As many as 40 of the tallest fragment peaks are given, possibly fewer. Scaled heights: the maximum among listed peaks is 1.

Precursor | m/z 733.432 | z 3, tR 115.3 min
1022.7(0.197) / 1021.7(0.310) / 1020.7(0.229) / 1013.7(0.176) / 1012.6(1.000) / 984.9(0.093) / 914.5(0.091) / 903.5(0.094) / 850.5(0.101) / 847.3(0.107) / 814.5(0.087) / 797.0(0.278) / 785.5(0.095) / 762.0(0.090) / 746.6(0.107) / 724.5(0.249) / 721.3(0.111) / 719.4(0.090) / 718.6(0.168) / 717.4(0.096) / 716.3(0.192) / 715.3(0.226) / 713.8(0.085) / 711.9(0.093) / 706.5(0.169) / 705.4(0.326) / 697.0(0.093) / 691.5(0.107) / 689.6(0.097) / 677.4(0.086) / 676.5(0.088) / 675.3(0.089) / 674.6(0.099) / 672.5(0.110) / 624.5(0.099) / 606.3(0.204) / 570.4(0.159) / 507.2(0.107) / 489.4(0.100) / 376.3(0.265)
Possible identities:
1) [+229.1629]-YNVPFLTFINK[+229.1629]LDR | probable
Elemental formula: C99[13C]8H166N22[15N]2O25
Matched intensity: 27%
Backbone bonds with an ion: 5 of 13
Order not shown by the fragments: P4-F5, L6-D13
What each peak is: 507.2 -> b2 | 606.3 -> b3 or b8^2 | 797.0 -> y11^2 | 850.5 -> b5 | 903.5 -> y13^2 | 1012.6 -> b13^2

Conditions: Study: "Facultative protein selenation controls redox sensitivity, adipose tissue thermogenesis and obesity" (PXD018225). The sample was obtained from Mus musculus. Digested with trypsin. MS instrument: LTQ Orbitrap Velos | fragmentation: CID. Fragments were measured at unit resolution, so match them within 0.5 m/z.